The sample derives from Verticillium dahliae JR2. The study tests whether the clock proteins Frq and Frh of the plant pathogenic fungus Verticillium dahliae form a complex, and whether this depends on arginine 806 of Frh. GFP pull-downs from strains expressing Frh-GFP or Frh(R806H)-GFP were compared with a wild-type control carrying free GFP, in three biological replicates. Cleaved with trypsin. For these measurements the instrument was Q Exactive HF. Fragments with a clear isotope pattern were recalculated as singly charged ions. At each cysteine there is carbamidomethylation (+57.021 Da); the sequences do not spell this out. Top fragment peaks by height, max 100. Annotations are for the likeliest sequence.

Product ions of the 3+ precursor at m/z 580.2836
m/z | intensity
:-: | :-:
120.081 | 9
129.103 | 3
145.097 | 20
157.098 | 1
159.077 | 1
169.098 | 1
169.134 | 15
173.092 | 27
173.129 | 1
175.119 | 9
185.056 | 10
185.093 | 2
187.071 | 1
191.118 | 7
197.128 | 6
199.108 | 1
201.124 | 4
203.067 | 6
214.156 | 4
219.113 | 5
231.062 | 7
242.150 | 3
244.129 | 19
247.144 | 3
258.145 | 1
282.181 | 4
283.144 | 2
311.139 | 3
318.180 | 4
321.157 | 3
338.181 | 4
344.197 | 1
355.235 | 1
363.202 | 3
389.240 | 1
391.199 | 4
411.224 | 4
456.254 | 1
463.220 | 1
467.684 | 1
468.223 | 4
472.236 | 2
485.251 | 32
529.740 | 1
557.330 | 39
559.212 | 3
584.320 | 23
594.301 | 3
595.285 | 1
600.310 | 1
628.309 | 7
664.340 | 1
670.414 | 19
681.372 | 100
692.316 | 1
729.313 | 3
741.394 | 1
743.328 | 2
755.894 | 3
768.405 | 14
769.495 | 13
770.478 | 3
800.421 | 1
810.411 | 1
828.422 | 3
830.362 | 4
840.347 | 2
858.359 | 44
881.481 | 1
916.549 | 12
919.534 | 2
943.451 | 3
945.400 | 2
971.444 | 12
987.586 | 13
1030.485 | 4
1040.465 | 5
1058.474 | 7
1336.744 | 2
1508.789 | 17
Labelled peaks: {"F immonium": 120.081, "int(SP-CO)": 157.098, "int(GE-CO)": 159.077, "int(PV-CO)": 169.134, "int(LS-CO)": 173.129, "y1": 175.119, "int(SP)": 185.093, "int(GE)": 187.071, "int(PV)": 197.128, "int(LS)": 201.124, "a2": 203.067, "b2": 231.062, "int(VF)": 247.144, "int(FY-CO)": 283.144, "int(FY)": 311.139, "y2-NH3": 321.157, "y2": 338.181, "int(PVF)": 344.197, "int(RLGE)": 456.254, "y3-NH3": 468.223, "y3": 485.251, "b10 2+": 529.740, "b5": 559.212, "y4": 584.320, "y5-NH3": 664.340, "y5": 681.372, "b7": 729.313, "y6": 768.405, "a8": 830.362, "b8-H2O": 840.347, "b8": 858.359, "y7": 881.481, "a9": 943.451, "b9": 971.444, "a10": 1030.485, "b10-H2O": 1040.465, "b10": 1058.474, "y11": 1336.744, "y13": 1508.789}
Best hit: DDGDRLGELSPVFYR
How sure: 0.99
Mass error: -1.9 ppm
Matched intensity: 59%
Protein: Endonuclease/exonuclease/phosphatase domain-containing protein (BJF96_g9246, A0A2J8FC20)
Residues: 88-102
Precursor neutral mass: 1737.829 Da